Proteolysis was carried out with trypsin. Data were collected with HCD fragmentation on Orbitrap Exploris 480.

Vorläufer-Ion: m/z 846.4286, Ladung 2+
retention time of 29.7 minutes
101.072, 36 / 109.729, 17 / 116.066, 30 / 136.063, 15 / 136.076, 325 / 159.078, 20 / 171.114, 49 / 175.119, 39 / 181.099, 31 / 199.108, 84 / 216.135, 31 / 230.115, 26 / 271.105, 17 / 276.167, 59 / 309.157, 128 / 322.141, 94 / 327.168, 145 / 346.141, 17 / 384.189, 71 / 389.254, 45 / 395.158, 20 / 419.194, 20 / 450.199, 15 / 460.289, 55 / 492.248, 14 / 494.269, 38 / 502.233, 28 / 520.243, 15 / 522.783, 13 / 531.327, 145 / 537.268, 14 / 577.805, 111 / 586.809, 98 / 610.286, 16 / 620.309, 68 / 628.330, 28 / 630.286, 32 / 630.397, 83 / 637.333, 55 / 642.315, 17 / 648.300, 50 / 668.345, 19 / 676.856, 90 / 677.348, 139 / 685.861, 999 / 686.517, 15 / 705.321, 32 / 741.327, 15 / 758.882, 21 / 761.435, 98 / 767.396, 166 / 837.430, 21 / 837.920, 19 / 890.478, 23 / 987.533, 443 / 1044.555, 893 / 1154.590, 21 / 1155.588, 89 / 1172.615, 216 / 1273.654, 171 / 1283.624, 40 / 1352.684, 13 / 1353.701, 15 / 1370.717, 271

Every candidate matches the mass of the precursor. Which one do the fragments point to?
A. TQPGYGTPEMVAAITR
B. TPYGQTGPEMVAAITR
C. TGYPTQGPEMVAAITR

C fits best.

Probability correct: 99%
Identified fragments: 175.119 is y1 | 276.167 is y2 | 389.254 is y3 | 460.289 is y4 | 531.327 is y5 | 630.397 is y6 | 761.435 is y7 | 890.478 is y8 | 987.533 is y9 | 494.269 is y9^2+ | 1044.555 is y10 | 522.783 is y10^2+ | 1172.615 is y11 | 586.809 is y11^2+ | 1273.654 is y12 | 637.333 is y12^2+ | 1370.717 is y13 | 685.861 is y13^2+ | 767.396 is y14^2+ | 159.078 is b2 | 322.141 is b3 | 419.194 is b4 | 520.243 is b5 | 648.300 is b6 | 705.321 is b7 | 1155.588 is y11-NH3 | 577.805 is y11-H2O^2+ | 628.330 is y12-H2O^2+ | 676.856 is y13-H2O^2+ | 677.348 is y13-NH3^2+ | 758.882 is y14-NH3^2+ | 502.233 is b5-H2O | 630.286 is b6-H2O | 492.248 is a5 | 620.309 is a6 | 837.430 is parent-H2O^2+ | 837.920 is parent-NH3^2+ | 171.114 is internal VA | 181.099 is internal PT-H2O | 199.108 is internal PT | 230.115 is internal TQ | 309.157 is internal PTQ-H2O | 327.168 is internal PTQ | 384.189 is internal PTQG | 610.286 is internal PTQGPE | 101.072 is Imm-Q | 136.076 is Imm-Y